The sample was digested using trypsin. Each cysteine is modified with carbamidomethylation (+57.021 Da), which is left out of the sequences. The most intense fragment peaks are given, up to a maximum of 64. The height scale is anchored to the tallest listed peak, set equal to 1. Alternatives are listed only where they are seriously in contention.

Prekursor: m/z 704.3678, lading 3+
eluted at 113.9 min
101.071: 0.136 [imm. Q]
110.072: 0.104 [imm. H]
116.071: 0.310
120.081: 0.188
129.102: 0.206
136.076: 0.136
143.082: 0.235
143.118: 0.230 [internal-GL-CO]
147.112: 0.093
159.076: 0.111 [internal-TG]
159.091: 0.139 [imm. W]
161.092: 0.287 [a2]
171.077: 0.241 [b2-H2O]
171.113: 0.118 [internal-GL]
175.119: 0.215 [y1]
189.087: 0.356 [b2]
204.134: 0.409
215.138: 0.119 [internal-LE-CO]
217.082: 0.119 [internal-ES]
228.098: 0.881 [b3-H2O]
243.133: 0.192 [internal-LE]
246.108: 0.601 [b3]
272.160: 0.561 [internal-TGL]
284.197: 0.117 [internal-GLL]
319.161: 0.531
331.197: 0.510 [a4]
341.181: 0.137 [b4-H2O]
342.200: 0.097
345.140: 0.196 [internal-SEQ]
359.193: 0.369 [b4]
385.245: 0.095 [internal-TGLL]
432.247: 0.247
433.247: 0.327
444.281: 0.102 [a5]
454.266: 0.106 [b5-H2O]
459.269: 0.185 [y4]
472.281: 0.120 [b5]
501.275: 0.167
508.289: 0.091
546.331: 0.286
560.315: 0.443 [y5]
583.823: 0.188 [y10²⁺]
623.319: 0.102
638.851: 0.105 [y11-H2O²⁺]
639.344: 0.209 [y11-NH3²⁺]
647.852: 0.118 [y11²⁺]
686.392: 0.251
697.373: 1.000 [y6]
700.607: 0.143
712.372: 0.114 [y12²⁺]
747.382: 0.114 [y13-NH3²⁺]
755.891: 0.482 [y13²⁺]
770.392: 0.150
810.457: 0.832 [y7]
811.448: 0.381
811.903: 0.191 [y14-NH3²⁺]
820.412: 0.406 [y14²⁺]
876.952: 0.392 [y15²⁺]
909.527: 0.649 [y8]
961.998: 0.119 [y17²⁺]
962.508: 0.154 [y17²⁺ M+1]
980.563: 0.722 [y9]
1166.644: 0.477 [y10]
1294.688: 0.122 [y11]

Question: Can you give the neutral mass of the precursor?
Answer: From (m/z − 1.00728) × 3 we get 2110.082 Da.

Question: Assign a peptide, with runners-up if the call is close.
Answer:
1. STGLLESEQWAVIHTVGQR (confidence 0.99)

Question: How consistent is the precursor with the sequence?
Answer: The calculated m/z is 704.3675, so the error is +0.4 ppm.

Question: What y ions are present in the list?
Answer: y1, y4, y5, y6, y7, y8, y9, y10, y11, y12, y13, y14, y15 and y17.

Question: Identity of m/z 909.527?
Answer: The peak at m/z 909.527 is y8: the last 8 residues (VIHTVGQR), charge 1+.

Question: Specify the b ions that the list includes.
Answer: b2, b3, b4 and b5.